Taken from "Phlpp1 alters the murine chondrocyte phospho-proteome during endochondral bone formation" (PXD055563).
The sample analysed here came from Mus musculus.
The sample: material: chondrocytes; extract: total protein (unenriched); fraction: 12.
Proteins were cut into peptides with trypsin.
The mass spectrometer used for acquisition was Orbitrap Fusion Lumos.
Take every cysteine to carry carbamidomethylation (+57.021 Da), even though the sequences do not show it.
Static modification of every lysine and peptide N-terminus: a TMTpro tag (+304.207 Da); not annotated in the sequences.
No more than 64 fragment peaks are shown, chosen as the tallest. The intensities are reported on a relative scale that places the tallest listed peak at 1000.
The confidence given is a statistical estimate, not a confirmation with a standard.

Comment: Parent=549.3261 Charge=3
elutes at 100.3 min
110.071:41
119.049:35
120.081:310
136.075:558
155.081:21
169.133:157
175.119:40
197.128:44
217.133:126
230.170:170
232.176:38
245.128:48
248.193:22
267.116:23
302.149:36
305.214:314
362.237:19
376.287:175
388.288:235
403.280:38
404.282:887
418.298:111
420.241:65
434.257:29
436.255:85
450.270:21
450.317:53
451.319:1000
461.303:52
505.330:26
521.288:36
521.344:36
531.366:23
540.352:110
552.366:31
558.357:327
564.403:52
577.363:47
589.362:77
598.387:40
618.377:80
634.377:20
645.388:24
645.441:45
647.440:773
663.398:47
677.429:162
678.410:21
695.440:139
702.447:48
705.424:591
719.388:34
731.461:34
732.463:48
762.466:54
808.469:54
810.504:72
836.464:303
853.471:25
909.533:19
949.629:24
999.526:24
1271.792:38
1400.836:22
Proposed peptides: {"VPGFMYPVK": "98%"}
Molecular formula: C67[13C]14H126N12[15N]4O17S
Theoretical neutral mass: 1644.9559 Da
Mass error: +0.4 ppm
Cleavages seen: 6 of 8
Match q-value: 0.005
Stretches of unproven order: P2-G3, P7-V8
What each peak is: 451.319 [y1 +K], 647.440 [y3 +PV], 810.504 [y4 +Y], 404.282 [b1 +V], 558.357 [b3 +PG], 705.424 [b4 +F], 836.464 [b5 +M], 999.526 [b6 +Y], 376.287 [a1], 677.429 [a4], 808.469 [a5], 155.081 [int. PG], 169.133 [int. PV-CO], 197.128 [int. PV], 302.149 [int. PGF], 120.081 [Imm-F], 136.075 [Imm-Y], 305.214 [whole tag]